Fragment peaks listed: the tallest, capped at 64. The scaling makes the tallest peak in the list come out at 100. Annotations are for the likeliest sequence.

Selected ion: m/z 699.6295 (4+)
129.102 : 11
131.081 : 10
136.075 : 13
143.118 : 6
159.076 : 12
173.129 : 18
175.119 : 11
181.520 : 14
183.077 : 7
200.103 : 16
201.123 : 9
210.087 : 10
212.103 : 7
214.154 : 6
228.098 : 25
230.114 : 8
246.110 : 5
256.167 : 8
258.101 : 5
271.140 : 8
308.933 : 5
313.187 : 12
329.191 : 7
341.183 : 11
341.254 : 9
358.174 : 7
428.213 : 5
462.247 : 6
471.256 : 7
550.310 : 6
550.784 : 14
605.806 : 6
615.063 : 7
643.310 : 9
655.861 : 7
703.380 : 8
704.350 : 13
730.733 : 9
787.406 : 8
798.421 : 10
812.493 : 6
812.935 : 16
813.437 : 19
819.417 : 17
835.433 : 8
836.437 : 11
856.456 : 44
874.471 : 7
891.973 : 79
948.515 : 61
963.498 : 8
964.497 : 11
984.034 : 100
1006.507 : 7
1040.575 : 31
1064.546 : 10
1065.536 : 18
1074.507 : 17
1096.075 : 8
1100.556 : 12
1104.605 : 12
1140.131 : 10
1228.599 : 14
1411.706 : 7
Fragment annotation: y1 +R (175.119) | y7 (874.471) | y9 +PE (1100.556) | y9^2 (550.784) | y12^3 +PLT (471.256) | y14^2 +GR (812.935) | y15^2 +S (856.456) | y16^2 +A (891.973) | y17^2 +L (948.515) | y18^2 +A (984.034) | y19^2 +L (1040.575) | y20^2 +Q (1104.605) | y21^2 +A (1140.131) | b2 +AS (159.076) | b3 +S (246.110) | b3-H2O (228.098) | b4-H2O (341.183) | b5-H2O (428.213) | a2 (131.081) | int(SL-CO) (173.129) | int(AQ) (200.103) | int(SL) (201.123) | int(SAA-H2O) (212.103) | int(SAA) (230.114) | int(ALA) (256.167) | int(AAQ) (271.140) | int(AQL) (313.187) | int(SAAQ) (358.174) | y14^2 13C (813.437)
Matches:
1. ASSLSAAQLALASGRPLTPEEEAELKR, 0.99
Modified residues: none; Formula: C119H203N35O42; Calculated mass: 2794.4825 Da; Precursor error: +2.3 ppm; Matched intensity: 64%; Bond coverage: 14 of 26; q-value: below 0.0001; Measured neutral mass: 2794.489 Da; Order not shown by the fragments: A1-S2, L4-A6, G14-R15, P16-T18, P19-E20, E21-K26

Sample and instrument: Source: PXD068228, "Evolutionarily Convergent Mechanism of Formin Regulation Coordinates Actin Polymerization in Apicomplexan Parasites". The origin of the sample is Toxoplasma gondii ME49. Sample details: strain: ME49; extract: in-gel tryptic digest. For digestion, trypsin was used. The peptides were measured on Orbitrap Eclipse.